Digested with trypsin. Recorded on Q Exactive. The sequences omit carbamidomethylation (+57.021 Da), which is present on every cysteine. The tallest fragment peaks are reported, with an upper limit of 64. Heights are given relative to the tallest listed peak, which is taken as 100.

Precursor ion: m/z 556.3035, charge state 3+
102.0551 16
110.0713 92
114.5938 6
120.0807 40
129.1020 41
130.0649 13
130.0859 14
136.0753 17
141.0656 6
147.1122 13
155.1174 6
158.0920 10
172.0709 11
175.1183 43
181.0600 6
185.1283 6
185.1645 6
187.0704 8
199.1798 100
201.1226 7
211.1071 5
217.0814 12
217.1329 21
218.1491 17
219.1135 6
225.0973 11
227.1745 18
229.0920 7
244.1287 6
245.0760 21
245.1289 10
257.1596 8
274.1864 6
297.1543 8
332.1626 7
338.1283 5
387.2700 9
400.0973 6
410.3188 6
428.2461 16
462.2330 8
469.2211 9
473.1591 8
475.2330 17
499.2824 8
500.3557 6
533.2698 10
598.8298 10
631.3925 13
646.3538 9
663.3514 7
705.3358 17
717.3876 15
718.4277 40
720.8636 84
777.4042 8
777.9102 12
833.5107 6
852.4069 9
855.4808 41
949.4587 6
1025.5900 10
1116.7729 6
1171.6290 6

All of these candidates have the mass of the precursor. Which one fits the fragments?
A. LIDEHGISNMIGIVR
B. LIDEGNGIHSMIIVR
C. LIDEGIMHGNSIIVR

B - LIDEGNGIHSMIIVR. Matched b and y ions per candidate: 8 for A, 14 for B and 9 for C.

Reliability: 99%
Assignments: 102.0551 (imm(E)); 110.0713 (imm(H)); 158.0920 (y1-NH3); 172.0709 (GN internal); 175.1183 (y1); 187.0704 (EG internal); 199.1798 (a2); 217.0814 (DE-CO internal); 225.0973 (HS internal); 227.1745 (b2); 229.0920 (GNG internal); 245.0760 (DE internal); 245.1289 (MI internal); 257.1596 (y2-NH3); 274.1864 (y2); 332.1626 (SMI internal); 387.2700 (y3); 428.2461 (y7(2+)); 469.2211 (IHSM internal); 500.3557 (y4); 598.8298 (y11(2+)); 631.3925 (y5); 663.3514 (y12(2+)); 718.4277 (y6); 720.8636 (y13(2+)); 777.4042 (y14(2+)); 777.9102 (y14(2+) 13C); 855.4808 (y7); 1025.5900 (y9)